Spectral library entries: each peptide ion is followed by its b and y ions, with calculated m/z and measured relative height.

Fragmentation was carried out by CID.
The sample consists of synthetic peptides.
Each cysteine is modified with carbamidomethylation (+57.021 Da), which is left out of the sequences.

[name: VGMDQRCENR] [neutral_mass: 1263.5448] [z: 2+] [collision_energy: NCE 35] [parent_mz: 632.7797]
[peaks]
288.14 ... 1 (b3), 289.16 ... 24 (y2), 367.67 ... 1 (y5(2+)),
403.16 ... 2 (b4), 418.20 ... 3 (y3), 424.18 ... 9 (b7(2+)),
431.70 ... 100 (y6(2+)), 488.70 ... 1 (b8(2+)), 489.21 ... 2 (y7(2+)),
531.22 ... 2 (b5), 545.72 ... 2 (b9(2+)), 554.73 ... 3 (y8(2+)),
578.24 ... 9 (y4), 687.32 ... 3 (b6), 734.34 ... 1 (y5),
847.35 ... 2 (b7), 862.39 ... 1 (y6), 976.40 ... 29 (b8),
977.42 ... 15 (y7), 1090.44 ... 8 (b9), 1108.46 ... 5 (y8)
$$$$

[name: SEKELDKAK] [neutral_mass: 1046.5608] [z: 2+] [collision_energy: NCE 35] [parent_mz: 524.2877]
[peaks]
217.08 ... 9 (b2), 218.15 ... 19 (y2), 294.16 ... 2 (b5(2+)),
345.18 ... 4 (b3), 346.24 ... 68 (y3), 352.20 ... 1 (y6(2+)),
416.25 ... 100 (y7(2+)), 451.23 ... 14 (b8(2+)), 461.27 ... 16 (y4),
474.22 ... 27 (b4), 480.77 ... 7 (y8(2+)), 574.36 ... 43 (y5),
587.30 ... 15 (b5), 702.33 ... 91 (b6), 703.40 ... 93 (y6),
830.43 ... 22 (b7), 831.49 ... 43 (y7), 901.46 ... 42 (b8),
960.54 ... 1 (y8)
$$$$

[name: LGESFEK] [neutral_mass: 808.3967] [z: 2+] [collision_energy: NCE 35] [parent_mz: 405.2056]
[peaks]
147.11 ... 4 (y1), 171.11 ... 25 (b2), 276.16 ... 3 (y2),
300.16 ... 9 (b3), 320.15 ... 1 (y5(2+)), 348.66 ... 1 (y6(2+)),
387.19 ... 8 (b4), 423.22 ... 6 (y3), 510.26 ... 29 (y4),
534.26 ... 1 (b5), 639.30 ... 69 (y5), 663.30 ... 4 (b6),
696.32 ... 100 (y6)
$$$$

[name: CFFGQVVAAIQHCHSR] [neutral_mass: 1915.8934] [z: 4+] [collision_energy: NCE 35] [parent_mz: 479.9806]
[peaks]
175.12 ... 2 (y1), 187.09 ... 1 (y4(3+)), 200.11 ... 1 (y3(2+)),
262.15 ... 1 (y2), 275.46 ... 1 (y6(3+)), 280.12 ... 3 (y4(2+)),
308.11 ... 3 (b2), 313.15 ... 2 (y7(3+)), 336.83 ... 3 (y8(3+)),
348.65 ... 2 (y5(2+)), 360.51 ... 15 (y9(3+)), 393.53 ... 36 (y10(3+)),
399.21 ... 2 (y3), 412.68 ... 5 (y6(2+)), 426.56 ... 13 (y11(3+)),
455.17 ... 14 (b3), 469.22 ... 15 (y7(2+)), 469.24 ... 15 (y12(3+)),
488.25 ... 3 (y13(3+)), 504.74 ... 44 (y8(2+)), 512.20 ... 3 (b4),
537.27 ... 18 (y14(3+)), 540.26 ... 100 (y9(2+)), 559.24 ... 3 (y4),
586.29 ... 2 (y15(3+)), 589.80 ... 84 (y10(2+)), 639.33 ... 17 (y11(2+)),
640.25 ... 30 (b5), 696.30 ... 1 (y5), 703.36 ... 1 (y12(2+)),
731.87 ... 2 (y13(2+)), 739.32 ... 43 (b6), 759.85 ... 2 (b13(2+)),
805.40 ... 1 (y14(2+)), 824.36 ... 1 (y6), 828.38 ... 1 (b14(2+)),
838.39 ... 3 (b7), 909.43 ... 1 (b8), 937.44 ... 1 (y7),
980.47 ... 1 (b9)
$$$$

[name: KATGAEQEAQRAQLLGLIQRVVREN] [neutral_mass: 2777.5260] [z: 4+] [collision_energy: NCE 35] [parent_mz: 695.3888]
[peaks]
200.14 ... 3 (b2), 215.13 ... 1 (b5(2+)), 258.15 ... 1 (y6(3+)),
259.14 ... 1 (y4(2+)), 262.10 ... 1 (y2), 279.65 ... 1 (b6(2+)),
301.19 ... 3 (b3), 338.53 ... 1 (y8(3+)), 343.68 ... 1 (b7(2+)),
358.21 ... 2 (b4), 376.23 ... 1 (y9(3+)), 386.72 ... 2 (y6(2+)),
395.24 ... 1 (y10(3+)), 408.20 ... 1 (b8(2+)), 414.55 ... 1 (b12(3+)),
418.20 ... 2 (y3), 429.25 ... 3 (b5), 450.75 ... 1 (y7(2+)),
457.23 ... 1 (b13(3+)), 470.62 ... 1 (y12(3+)), 507.30 ... 1 (y8(2+)),
507.75 ... 2 (b10(2+)), 513.31 ... 1 (y13(3+)), 517.27 ... 2 (y4),
532.62 ... 1 (b15(3+)), 551.63 ... 2 (b16(3+)), 558.29 ... 7 (b6),
563.84 ... 1 (y9(2+)), 585.80 ... 7 (b11(2+)), 589.32 ... 7 (b17(3+)),
592.35 ... 8 (y10(2+)), 616.34 ... 6 (y5), 621.32 ... 7 (b12(2+)),
627.02 ... 5 (b18(3+)), 631.71 ... 6 (y16(3+)), 648.89 ... 9 (y11(2+)),
655.39 ... 56 (y17(3+)), 669.70 ... 8 (b19(3+)), 685.34 ... 3 (b13(2+)),
698.40 ... 7 (y18(3+)), 705.43 ... 4 (y12(2+)), 721.74 ... 5 (b20(3+)),
741.89 ... 96 (b14(2+)), 754.76 ... 4 (b21(3+)), 769.46 ... 11 (y13(2+)),
798.43 ... 12 (b15(2+)), 815.39 ... 20 (b8), 826.79 ... 100 (y22(3+)),
826.94 ... 100 (b16(2+)), 839.82 ... 2 (b23(3+)), 882.83 ... 15 (b24(3+)),
883.48 ... 13 (b17(2+)), 900.50 ... 1 (y7), 940.02 ... 5 (b18(2+)),
947.06 ... 1 (y16(2+)), 982.58 ... 3 (y17(2+)), 1004.05 ... 1 (b19(2+)),
1013.59 ... 1 (y8), 1014.49 ... 1 (b10), 1047.10 ... 1 (y18(2+)),
1082.10 ... 2 (b20(2+)), 1126.67 ... 1 (y9), 1131.64 ... 1 (b21(2+)),
1170.59 ... 1 (b11), 1175.65 ... 1 (y20(2+)), 1183.69 ... 1 (y10),
1239.68 ... 1 (y22(2+)), 1241.62 ... 1 (b12), 1290.20 ... 1 (y23(2+)),
1296.77 ... 1 (y11), 1323.74 ... 1 (b24(2+)), 1369.68 ... 1 (b13),
1879.04 ... 1 (b18)
$$$$

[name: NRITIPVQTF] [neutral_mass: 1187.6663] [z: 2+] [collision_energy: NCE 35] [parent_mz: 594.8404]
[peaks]
166.09 ... 1 (y1), 267.13 ... 11 (y2), 271.15 ... 2 (b2),
348.21 ... 1 (b6(2+)), 384.24 ... 2 (b3), 395.19 ... 18 (y3),
397.75 ... 1 (b7(2+)), 461.78 ... 4 (b8(2+)), 485.28 ... 11 (b4),
494.26 ... 3 (y4), 512.30 ... 59 (b9(2+)), 537.82 ... 1 (y9(2+)),
598.37 ... 100 (b5), 695.42 ... 1 (b6), 704.40 ... 4 (y6),
794.49 ... 14 (b7), 805.45 ... 1 (y7), 918.53 ... 1 (y8),
922.55 ... 22 (b8), 1023.59 ... 2 (b9), 1074.63 ... 1 (y9)
$$$$

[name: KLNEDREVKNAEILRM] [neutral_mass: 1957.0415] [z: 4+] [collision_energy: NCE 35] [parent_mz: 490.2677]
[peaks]
150.06 ... 1 (y1), 210.13 ... 1 (y3(2+)), 242.19 ... 1 (b2),
243.14 ... 1 (b4(2+)), 252.80 ... 1 (b6(3+)), 266.67 ... 1 (y4(2+)),
295.82 ... 1 (b7(3+)), 300.65 ... 1 (b5(2+)), 306.16 ... 4 (y2),
325.52 ... 1 (y8(3+)), 328.84 ... 1 (b8(3+)), 331.19 ... 1 (y5(2+)),
356.23 ... 1 (b3), 358.54 ... 1 (y9(3+)), 366.71 ... 1 (y6(2+)),
371.54 ... 1 (b9(3+)), 378.70 ... 2 (b6(2+)), 401.56 ... 1 (y10(3+)),
409.55 ... 2 (b10(3+)), 419.24 ... 16 (y3), 433.23 ... 5 (b11(3+)),
443.22 ... 4 (b7(2+)), 453.59 ... 37 (y11(3+)), 485.27 ... 1 (b4),
491.93 ... 1 (y12(3+)), 532.33 ... 30 (y4), 534.95 ... 3 (y13(3+)),
537.31 ... 6 (y9(2+)), 551.64 ... 1 (b14(3+)), 556.81 ... 10 (b9(2+)),
572.96 ... 39 (y14(3+)), 600.30 ... 4 (b5), 603.67 ... 5 (b15(3+)),
610.66 ... 100 (y15(3+)), 613.83 ... 8 (b10(2+)), 649.35 ... 4 (b11(2+)),
661.37 ... 17 (y5), 679.88 ... 1 (y11(2+)), 713.87 ... 2 (b12(2+)),
732.41 ... 9 (y6), 737.40 ... 2 (y12(2+)), 756.40 ... 1 (b6),
770.41 ... 1 (b13(2+)), 846.45 ... 4 (y7), 885.44 ... 1 (b7),
974.55 ... 1 (y8), 984.51 ... 1 (b8), 1202.66 ... 1 (y10)
$$$$

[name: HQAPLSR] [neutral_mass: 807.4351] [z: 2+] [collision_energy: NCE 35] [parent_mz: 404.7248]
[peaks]
175.12 ... 10 (y1), 236.65 ... 7 (y4(2+)), 262.15 ... 4 (y2),
266.12 ... 35 (b2), 272.17 ... 3 (y5(2+)), 274.15 ... 1 (b5(2+)),
336.20 ... 6 (y6(2+)), 337.16 ... 9 (b3), 375.24 ... 13 (y3),
434.21 ... 2 (b4), 472.29 ... 36 (y4), 543.32 ... 100 (y5),
547.30 ... 4 (b5), 634.33 ... 3 (b6), 671.38 ... 51 (y6)
$$$$

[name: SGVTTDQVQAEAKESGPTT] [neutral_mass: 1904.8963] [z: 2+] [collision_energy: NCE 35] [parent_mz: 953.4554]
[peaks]
318.17 ... 14 (y3), 345.18 ... 6 (b4), 375.19 ... 14 (y4),
446.22 ... 4 (b5), 460.22 ... 1 (y9(2+)), 462.22 ... 14 (y5),
495.74 ... 1 (y10(2+)), 561.25 ... 9 (b6), 591.26 ... 15 (y6),
609.30 ... 3 (y12(2+)), 658.33 ... 1 (b13(2+)), 673.33 ... 6 (y13(2+)),
689.31 ... 16 (b7), 719.36 ... 83 (y7), 730.85 ... 3 (y14(2+)),
766.37 ... 6 (b15(2+)), 781.37 ... 11 (y15(2+)), 788.38 ... 51 (b8),
790.39 ... 100 (y8), 794.88 ... 6 (b16(2+)), 831.89 ... 35 (y16(2+)),
843.40 ... 10 (b17(2+)), 881.43 ... 12 (y17(2+)), 893.93 ... 73 (b18(2+)),
916.44 ... 36 (b9), 919.44 ... 67 (y9), 987.47 ... 26 (b10),
990.47 ... 80 (y10), 1116.52 ... 51 (b11), 1118.53 ... 90 (y11),
1187.55 ... 34 (b12), 1217.60 ... 38 (y12), 1315.65 ... 22 (b13),
1345.66 ... 22 (y13), 1444.69 ... 40 (b14), 1460.69 ... 14 (y14),
1531.72 ... 48 (b15), 1561.73 ... 7 (y15), 1588.74 ... 40 (b16),
1662.78 ... 1 (y16), 1761.85 ... 1 (y17)
$$$$

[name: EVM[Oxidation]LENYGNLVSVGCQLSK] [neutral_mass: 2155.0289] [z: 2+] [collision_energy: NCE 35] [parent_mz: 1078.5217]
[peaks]
347.23 ... 2 (y3), 376.15 ... 1 (b3), 475.29 ... 2 (y4),
489.24 ... 4 (b4), 489.26 ... 4 (y9(2+)), 618.28 ... 3 (b5),
631.33 ... 1 (y12(2+)), 635.32 ... 4 (y5), 692.34 ... 68 (y6),
712.86 ... 1 (y13(2+)), 732.32 ... 2 (b6), 791.41 ... 15 (y7),
834.41 ... 1 (y15(2+)), 878.44 ... 100 (y8), 890.95 ... 1 (y16(2+)),
895.39 ... 8 (b7), 952.41 ... 2 (b8), 977.51 ... 22 (y9),
1014.00 ... 2 (y18(2+)), 1066.45 ... 2 (b9), 1090.59 ... 7 (y10),
1179.54 ... 11 (b10), 1204.64 ... 5 (y11), 1261.66 ... 44 (y12),
1278.60 ... 28 (b11), 1365.64 ... 5 (b12), 1424.72 ... 8 (y13),
1464.70 ... 10 (b13), 1521.73 ... 3 (b14), 1538.76 ... 9 (y14),
1667.81 ... 3 (y15), 1780.89 ... 2 (y16), 1809.81 ... 1 (b16),
1922.90 ... 1 (b17), 1927.93 ... 1 (y17)
$$$$

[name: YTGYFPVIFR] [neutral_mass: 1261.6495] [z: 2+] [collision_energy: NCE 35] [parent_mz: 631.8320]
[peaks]
265.12 ... 33 (b2), 316.20 ... 5 (y5(2+)), 322.14 ... 26 (b3),
322.19 ... 26 (y2), 389.73 ... 3 (y6(2+)), 435.27 ... 11 (y3),
485.20 ... 45 (b4), 534.34 ... 9 (y4), 550.30 ... 10 (y9(2+)),
632.27 ... 1 (b5), 729.32 ... 2 (b6), 778.46 ... 100 (y6),
828.39 ... 6 (b7), 941.48 ... 18 (b8), 941.52 ... 18 (y7),
998.55 ... 99 (y8), 1088.55 ... 7 (b9), 1099.59 ... 9 (y9)
$$$$

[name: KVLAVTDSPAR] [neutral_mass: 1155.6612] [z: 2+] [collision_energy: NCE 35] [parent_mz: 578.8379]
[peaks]
175.12 ... 1 (y1), 228.17 ... 8 (b2), 246.16 ... 1 (y2),
256.18 ... 1 (b5(2+)), 273.14 ... 1 (y5(2+)), 341.25 ... 8 (b3),
343.21 ... 5 (y3), 364.22 ... 1 (b7(2+)), 373.20 ... 1 (y7(2+)),
408.71 ... 1 (y8(2+)), 412.29 ... 18 (b4), 430.24 ... 82 (y4),
456.26 ... 1 (b9(2+)), 465.26 ... 1 (y9(2+)), 491.78 ... 1 (b10(2+)),
511.36 ... 36 (b5), 514.79 ... 3 (y10(2+)), 545.27 ... 19 (y5),
612.41 ... 7 (b6), 646.32 ... 78 (y6), 727.43 ... 58 (b7),
745.38 ... 58 (y7), 814.47 ... 3 (b8), 816.42 ... 55 (y8),
911.52 ... 2 (b9), 929.51 ... 100 (y9), 982.56 ... 4 (b10),
1028.57 ... 44 (y10)
$$$$